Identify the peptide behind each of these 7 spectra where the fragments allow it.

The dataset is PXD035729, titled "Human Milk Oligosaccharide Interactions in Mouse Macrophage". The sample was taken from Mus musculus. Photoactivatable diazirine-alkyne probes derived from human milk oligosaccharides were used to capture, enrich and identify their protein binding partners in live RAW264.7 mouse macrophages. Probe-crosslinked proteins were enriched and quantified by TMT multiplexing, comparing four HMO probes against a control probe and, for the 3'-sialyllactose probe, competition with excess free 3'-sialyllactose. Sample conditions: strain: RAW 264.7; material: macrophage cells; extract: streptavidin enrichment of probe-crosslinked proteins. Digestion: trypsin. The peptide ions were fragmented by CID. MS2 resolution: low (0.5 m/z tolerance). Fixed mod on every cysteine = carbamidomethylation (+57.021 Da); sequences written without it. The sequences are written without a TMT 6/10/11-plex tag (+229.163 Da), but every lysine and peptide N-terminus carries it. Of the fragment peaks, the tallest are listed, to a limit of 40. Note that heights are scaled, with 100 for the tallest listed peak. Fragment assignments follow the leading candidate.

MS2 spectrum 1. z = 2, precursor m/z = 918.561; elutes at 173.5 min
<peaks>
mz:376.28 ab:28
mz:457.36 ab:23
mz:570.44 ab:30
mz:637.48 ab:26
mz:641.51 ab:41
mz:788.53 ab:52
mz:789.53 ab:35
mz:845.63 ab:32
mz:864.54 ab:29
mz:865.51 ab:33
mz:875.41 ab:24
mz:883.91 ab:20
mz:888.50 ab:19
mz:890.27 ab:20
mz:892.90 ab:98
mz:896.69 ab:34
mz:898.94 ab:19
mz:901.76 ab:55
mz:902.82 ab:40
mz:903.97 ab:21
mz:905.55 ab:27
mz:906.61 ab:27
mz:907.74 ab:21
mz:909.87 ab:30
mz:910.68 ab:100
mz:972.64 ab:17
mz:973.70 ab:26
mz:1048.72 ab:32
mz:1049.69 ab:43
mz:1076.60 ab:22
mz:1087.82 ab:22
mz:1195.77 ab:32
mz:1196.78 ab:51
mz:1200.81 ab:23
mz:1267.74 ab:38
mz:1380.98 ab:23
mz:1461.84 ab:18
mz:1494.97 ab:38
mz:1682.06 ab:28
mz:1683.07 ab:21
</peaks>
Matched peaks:
376.28: y1 +K
637.48: y3 +FN
864.54: y5 +NL
1048.72: y7 +IA
1195.77: y8 +F
457.36: b2 +LN
570.44: b3 +L
641.51: b4 +A
788.53: b5 +F
901.76: b6 +I
972.64: b7 +A
909.87: precursor-H2O++
902.82: b6 iso1
Leading candidate: LNLAFIANLFNK
ID confidence: 99%
Share of listed intensity explained: 33%

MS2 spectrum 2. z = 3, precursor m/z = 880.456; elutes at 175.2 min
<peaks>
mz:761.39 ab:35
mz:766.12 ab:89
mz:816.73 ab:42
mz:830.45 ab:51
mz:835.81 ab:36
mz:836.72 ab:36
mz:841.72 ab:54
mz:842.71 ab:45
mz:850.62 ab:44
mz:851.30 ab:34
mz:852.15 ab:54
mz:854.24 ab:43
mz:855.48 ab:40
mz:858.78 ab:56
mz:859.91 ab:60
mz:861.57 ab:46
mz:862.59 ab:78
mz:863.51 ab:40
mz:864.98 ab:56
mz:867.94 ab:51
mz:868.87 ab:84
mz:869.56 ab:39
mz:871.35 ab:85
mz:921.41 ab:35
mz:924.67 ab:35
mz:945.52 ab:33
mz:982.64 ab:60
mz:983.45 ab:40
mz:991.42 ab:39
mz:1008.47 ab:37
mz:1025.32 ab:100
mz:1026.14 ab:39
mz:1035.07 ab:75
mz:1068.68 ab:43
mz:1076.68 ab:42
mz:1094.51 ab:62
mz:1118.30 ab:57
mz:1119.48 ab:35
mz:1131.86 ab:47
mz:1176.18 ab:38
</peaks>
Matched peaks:
921.41: y7
1008.47: y8 +S
830.45: b6
1076.68: b8 +VF
766.12: b12++
816.73: b13++ +T
859.91: b14++ +S
1176.18: b19++
Leading candidate: SDADLVVFLNNLTSFEDQLNR
ID confidence: 90%
Share of listed intensity explained: 20%

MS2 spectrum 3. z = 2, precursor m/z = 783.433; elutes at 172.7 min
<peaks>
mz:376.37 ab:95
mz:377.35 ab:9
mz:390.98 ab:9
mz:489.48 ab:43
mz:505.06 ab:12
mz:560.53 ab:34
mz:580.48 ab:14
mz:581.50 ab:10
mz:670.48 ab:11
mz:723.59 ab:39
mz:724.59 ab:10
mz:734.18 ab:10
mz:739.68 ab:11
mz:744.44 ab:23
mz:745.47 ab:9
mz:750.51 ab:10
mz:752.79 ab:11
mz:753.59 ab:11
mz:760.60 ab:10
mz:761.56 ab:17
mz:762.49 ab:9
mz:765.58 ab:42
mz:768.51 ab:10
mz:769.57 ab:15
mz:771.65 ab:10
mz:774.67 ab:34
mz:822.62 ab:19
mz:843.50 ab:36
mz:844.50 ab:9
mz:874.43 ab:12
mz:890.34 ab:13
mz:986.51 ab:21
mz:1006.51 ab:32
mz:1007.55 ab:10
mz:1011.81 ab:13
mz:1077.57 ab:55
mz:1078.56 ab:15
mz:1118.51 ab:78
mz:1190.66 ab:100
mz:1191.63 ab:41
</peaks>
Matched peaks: none made
Leading candidate: no peptide assigned

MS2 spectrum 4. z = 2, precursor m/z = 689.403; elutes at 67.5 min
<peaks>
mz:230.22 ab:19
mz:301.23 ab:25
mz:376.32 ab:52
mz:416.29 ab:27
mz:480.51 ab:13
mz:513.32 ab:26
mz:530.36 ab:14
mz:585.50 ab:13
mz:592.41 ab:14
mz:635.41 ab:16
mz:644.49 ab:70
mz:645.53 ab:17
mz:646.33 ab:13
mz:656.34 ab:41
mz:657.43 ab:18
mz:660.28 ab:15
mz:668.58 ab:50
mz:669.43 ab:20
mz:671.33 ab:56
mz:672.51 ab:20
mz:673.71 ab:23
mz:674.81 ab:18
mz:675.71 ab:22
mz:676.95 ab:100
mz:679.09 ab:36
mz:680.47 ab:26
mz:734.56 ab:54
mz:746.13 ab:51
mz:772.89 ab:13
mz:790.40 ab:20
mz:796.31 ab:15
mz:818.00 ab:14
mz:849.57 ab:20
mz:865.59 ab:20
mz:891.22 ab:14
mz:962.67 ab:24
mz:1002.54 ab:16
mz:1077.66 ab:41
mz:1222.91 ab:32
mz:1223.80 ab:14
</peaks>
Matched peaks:
376.32: y1 +K
734.56: y5
849.57: y6 +D
962.67: y7 +L
1077.66: y8 +D
301.23: b1 +A
416.29: b2 +D
644.49: b4 +LD
1002.54: b8
530.36: y8-H2O++
680.47: precursor-H2O++
645.53: b4 iso1
Leading candidate: ADLDISGTK
ID confidence: 75%

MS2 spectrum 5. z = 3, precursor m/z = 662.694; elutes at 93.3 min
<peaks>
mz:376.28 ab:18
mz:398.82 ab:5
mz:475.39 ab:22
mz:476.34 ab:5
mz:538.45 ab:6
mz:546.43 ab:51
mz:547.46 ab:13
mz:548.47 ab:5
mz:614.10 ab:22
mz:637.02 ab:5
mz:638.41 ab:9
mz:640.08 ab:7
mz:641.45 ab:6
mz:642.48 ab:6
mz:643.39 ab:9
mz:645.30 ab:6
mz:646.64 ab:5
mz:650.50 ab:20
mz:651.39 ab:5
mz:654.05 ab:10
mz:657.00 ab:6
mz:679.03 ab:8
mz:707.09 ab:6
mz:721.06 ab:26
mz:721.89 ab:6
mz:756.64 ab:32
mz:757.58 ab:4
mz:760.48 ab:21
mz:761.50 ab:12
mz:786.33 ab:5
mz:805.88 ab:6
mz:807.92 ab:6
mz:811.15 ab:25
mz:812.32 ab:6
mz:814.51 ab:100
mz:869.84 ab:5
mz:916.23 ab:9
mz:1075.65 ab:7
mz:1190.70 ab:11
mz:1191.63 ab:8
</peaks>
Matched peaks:
376.28: y1 +K
475.39: y2 +V
546.43: y3 +A
398.82: y5++ +HL
614.10: y8++ +WED
645.30: b4
760.48: b5 +D
1075.65: b7 +WE
538.45: b7++
1190.70: b8 +D
721.06: b10++ +HL
756.64: b11++ +A
805.88: b12++ +V
641.45: y4-H2O
642.48: y4-NH3
476.34: y2 iso1
547.46: y3 iso1
761.50: b5 iso1
1191.63: b8 iso1
Leading candidate: SLTNDWEDHLAVK
ID confidence: 90%
Share of listed intensity explained: 52%

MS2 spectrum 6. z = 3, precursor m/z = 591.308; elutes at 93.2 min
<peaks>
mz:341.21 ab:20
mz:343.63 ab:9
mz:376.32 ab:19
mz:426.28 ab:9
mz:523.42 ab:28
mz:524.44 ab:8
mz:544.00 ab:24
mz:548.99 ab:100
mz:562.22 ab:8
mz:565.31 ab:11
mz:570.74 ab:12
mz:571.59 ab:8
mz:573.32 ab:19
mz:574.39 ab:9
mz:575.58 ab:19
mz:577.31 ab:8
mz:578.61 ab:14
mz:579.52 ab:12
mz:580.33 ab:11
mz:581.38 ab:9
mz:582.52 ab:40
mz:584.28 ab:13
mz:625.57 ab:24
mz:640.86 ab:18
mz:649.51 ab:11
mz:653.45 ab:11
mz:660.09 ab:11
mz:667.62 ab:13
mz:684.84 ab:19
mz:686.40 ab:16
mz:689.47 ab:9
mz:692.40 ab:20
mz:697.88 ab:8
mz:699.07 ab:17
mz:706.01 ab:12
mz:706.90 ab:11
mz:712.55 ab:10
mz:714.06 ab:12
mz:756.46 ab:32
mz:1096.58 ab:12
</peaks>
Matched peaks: none made
Leading candidate: unassigned

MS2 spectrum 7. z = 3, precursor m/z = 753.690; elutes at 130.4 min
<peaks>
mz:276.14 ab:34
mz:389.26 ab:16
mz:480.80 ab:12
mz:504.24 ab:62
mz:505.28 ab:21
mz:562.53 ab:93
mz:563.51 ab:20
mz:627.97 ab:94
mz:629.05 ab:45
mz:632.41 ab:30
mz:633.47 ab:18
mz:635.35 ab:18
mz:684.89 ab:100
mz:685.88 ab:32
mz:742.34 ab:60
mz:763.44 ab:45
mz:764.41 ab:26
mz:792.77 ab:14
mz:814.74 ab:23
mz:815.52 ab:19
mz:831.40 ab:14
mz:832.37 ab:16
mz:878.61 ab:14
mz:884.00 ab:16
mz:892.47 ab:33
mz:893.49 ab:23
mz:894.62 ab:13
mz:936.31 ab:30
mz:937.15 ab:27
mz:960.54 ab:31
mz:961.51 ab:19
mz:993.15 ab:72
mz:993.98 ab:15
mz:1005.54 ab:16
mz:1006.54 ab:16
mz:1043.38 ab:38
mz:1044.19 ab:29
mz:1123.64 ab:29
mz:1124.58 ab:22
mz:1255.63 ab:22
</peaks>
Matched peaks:
276.14: y2 +TR
389.26: y3 +I
504.24: y4 +D
632.41: y5 +Q
763.44: y6 +M
892.47: y7 +E
1005.54: y8 +L
635.35: b3 +EEM(ox)
831.40: b5 +PV
960.54: b6 +E
480.80: b6++
1123.64: b7 +Y
562.53: b7++
627.97: b8++ +M
814.74: b11++ +LEM
878.61: b12++ +Q
936.31: b13++ +D
1043.38: b15++ +IT
505.28: y4 iso1
893.49: y7 iso1
961.51: b6 iso1
1124.58: b7 iso1
Leading candidate: EEM(ox)PVEYMLEMQDITR
ID confidence: 99%
Share of listed intensity explained: 56%